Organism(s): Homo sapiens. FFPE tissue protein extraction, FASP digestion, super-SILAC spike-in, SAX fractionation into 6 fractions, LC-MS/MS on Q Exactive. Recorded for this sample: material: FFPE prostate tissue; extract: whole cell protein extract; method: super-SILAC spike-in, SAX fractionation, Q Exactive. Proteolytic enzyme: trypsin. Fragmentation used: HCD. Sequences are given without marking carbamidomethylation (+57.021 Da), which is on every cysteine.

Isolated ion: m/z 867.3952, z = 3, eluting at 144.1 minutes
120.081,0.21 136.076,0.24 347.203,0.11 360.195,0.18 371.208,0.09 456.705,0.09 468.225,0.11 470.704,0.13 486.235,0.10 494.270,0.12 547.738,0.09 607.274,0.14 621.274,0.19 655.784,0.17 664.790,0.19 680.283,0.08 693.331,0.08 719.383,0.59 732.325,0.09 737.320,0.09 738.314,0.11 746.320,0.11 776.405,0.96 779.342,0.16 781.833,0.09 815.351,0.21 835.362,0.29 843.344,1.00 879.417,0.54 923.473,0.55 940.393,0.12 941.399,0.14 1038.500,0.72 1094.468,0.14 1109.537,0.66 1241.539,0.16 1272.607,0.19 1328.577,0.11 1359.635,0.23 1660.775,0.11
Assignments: 347.203 = y3 +TAR | 494.270 = y4 +F | 719.383 = y6 +PQ | 360.195 = y6^2 | 776.405 = y7 +G | 923.473 = y8 +F | 1038.500 = y9 +D | 1109.537 = y10 +A | 1272.607 = y11 +Y | 1359.635 = y12 +S | 1660.775 = y15 +PGF | 879.417 = y16^2 +P | 680.283 = b5 | 843.344 = b6 +Y | 940.393 = b7 +P | 470.704 = b7^2 | 1094.468 = b9 +PG | 547.738 = b9^2 | 1241.539 = b10 +F | 621.274 = b10^2 | 1328.577 = b11 +S | 664.790 = b11^2 | 746.320 = b12^2 +Y | 781.833 = b13^2 +A | 941.399 = b16^2 +DFG | 779.342 = b6-64 | 655.784 = b11-18^2 | 737.320 = b12-18^2 | 815.351 = a6 | 486.235 = PPGFS internal | 120.081 = imm(F) | 136.076 = imm(Y)
Peptide: FM(+15.99)RDNYPPGFSYADFGPQFTAR (0.99)
Monoisotopic mass: 2599.1590 Da
Precursor error: +1.8 ppm
Explained intensity: 90%
Protein: Tissue alpha-L-fucosidase (FUCA1, P04066)
Species: Homo sapiens
Observed mass: 2599.164 Da